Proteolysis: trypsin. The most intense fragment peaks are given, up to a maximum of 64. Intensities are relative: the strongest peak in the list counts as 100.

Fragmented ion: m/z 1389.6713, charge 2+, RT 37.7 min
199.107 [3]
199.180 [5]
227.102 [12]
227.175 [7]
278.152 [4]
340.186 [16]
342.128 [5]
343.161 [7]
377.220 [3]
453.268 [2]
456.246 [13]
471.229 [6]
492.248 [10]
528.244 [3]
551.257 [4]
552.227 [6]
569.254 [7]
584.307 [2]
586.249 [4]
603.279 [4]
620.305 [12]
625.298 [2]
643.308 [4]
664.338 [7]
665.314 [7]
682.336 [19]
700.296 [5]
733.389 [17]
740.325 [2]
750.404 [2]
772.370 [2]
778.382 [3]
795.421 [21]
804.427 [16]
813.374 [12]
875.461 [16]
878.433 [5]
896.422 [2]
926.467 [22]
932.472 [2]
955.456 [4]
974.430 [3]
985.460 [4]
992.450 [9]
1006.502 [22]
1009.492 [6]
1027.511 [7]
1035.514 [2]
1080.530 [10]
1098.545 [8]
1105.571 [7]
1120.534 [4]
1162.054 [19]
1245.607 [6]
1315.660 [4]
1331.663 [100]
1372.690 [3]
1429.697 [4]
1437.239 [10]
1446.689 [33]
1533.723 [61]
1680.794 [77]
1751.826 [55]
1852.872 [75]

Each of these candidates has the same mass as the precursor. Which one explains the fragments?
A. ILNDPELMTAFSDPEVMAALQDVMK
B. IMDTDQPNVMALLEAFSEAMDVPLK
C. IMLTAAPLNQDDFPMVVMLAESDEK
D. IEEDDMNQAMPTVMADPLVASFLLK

ILNDPELMTAFSDPEVMAALQDVMK, option A. Ion matches (b and y): 24 for A, 1 for B, 1 for C and 0 for D.

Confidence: almost certain
Fragment ions: y2 = 278.15, y3 = 377.22, y4 = 492.25, y5 = 620.31, y6 = 733.39, y7 = 804.43, y8 = 875.46, y9 = 1006.50, y10 = 1105.57, y12 = 1331.66, y13 = 1446.69, y14 = 1533.72, y15 = 1680.79, y16 = 1751.83, y17 = 1852.87, y21^2 = 1162.05, b2 = 227.18, b4 = 456.25, b6 = 682.34, b7 = 795.42, b8 = 926.47, b9 = 1027.51, b10 = 1098.55, b11 = 1245.61, y5-NH3 = 603.28, b6-NH3 = 665.31, b9-H2O = 1009.49, b10-H2O = 1080.53, a2 = 199.18, PE-CO internal = 199.11, PE internal = 227.10, PEL internal = 340.19, DPE internal = 342.13, LND internal = 343.16, PELM internal = 471.23, PEVMA internal = 528.24, PELMTA internal = 643.31